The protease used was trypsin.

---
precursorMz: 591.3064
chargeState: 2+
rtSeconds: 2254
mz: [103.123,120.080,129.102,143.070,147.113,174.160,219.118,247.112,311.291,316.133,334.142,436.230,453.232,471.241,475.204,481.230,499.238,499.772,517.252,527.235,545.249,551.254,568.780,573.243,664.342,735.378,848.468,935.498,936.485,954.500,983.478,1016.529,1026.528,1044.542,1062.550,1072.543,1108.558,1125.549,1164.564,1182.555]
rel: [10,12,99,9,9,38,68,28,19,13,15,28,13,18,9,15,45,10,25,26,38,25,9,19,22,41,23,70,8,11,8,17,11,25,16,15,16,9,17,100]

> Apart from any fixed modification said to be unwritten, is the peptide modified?
Yes. To be listed: oxidation on M1 and deamidation on N7.

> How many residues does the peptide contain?
A total of 11 residues.

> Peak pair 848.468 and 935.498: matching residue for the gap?
They sit 87.030 apart, and that matches serine (S) (residue mass 87.032).

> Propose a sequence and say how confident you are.
M[Oxidation]VSIAIN[Deamidated]GFGR
ID confidence: probable, 90%
Not ruled out: none close

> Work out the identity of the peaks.
- y9, 935.498
- a2, 219.118
- y7, 735.378
- y4, 436.230
- b2, 247.112
- y5, 551.254
- y8, 848.468
- y6, 664.342
- b3, 334.142
- b3-18, 316.133
- F immonium, 120.080

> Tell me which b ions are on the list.
b2 and b3.

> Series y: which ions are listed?
y4, y5, y6, y7, y8 and y9.

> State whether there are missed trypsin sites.
There are none.